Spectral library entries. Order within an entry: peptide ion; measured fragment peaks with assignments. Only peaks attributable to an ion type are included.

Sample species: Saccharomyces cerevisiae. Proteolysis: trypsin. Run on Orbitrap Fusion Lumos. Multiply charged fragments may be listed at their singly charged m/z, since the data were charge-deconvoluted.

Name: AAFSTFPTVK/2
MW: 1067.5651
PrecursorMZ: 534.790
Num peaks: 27
181.098 3 int(PT-H2O)
191.118 8 int(AF-CO)
199.108 4 int(PT)
207.113 13 int(FS-CO)
217.098 2 int(FS-H2O)
219.113 4 int(AF)
235.108 10 int(FS)
245.129 7 int(FP)
246.182 7 y2
280.166 6 int(PTV-H2O)
290.151 7 b3
298.176 4 int(PTV)
346.177 2 int(TFP)
347.230 4 y3
426.272 8 y4-H2O
444.283 67 y4
454.749 4 y8-H2O++
490.267 2 y9-H2O++
573.341 3 y5-H2O
591.352 28 y5
674.389 7 y6-H2O
692.400 49 y6
761.421 7 y7-H2O
779.432 100 y7
908.490 7 y8-H2O
926.500 49 y8
997.537 4 y9
Match probability: 0.99